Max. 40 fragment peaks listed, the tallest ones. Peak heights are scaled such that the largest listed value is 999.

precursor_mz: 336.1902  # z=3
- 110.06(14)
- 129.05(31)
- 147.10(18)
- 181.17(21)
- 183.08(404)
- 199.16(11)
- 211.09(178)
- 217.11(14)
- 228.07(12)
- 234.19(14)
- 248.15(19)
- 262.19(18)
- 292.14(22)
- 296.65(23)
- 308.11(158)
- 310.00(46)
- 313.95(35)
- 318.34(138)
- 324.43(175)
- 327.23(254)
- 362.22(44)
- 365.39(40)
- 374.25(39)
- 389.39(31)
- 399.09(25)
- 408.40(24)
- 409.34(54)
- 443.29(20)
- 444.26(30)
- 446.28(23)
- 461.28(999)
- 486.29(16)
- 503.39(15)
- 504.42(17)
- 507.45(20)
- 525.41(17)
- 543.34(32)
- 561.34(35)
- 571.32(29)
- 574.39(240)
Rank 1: KFIDNELK
Estimated probability: 0.90
Mods: none | Calculated monoisotopic mass: 1005.5495 Da | Precursor error: -0.7 ppm | Intensity explained: 1% | Bond coverage: 1 of 7 | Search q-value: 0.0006 | Source protein: Small ribosomal subunit protein uS3 (rpsC, A6QJ86) | Location: 40-47
Matched peaks:
- 110.06(14) (?)
- 129.05(31) (?)
- 147.10(18) (?)
- 181.17(21) (?)
- 183.08(404) (?)
- 199.16(11) (?)
- 211.09(178) (?)
- 217.11(14) (?)
- 228.07(12) (?)
- 234.19(14) (?)
- 248.15(19) (?)
- 262.19(18) (?)
- 292.14(22) (?)
- 296.65(23) (?)
- 308.11(158) (?)
- 310.00(46) (?)
- 313.95(35) (?)
- 318.34(138) (?)
- 324.43(175) (?)
- 327.23(254) (?)
- 362.22(44) (?)
- 365.39(40) (?)
- 374.25(39) (b(6)++)
- 389.39(31) (?)
- 399.09(25) (?)
- 408.40(24) (?)
- 409.34(54) (?)
- 443.29(20) (?)
- 444.26(30) (?)
- 446.28(23) (?)
- 461.28(999) (?)
- 486.29(16) (?)
- 503.39(15) (?)
- 504.42(17) (?)
- 507.45(20) (?)
- 525.41(17) (?)
- 543.34(32) (?)
- 561.34(35) (?)
- 571.32(29) (?)
- 574.39(240) (?)

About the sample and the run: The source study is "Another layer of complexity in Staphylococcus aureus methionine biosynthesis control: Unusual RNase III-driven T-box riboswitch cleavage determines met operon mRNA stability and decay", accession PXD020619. The sample originates from Staphylococcus aureus subsp. aureus str. Newman. Sample conditions: strain: Newman; material: cells; medium: chemically defined medium without methionine; treatment: methionine addition after methionine deprivation; dose: 10 mM methionine. The proteins had been digested by trypsin. Fragments were measured at unit resolution, so match them within 0.5 m/z.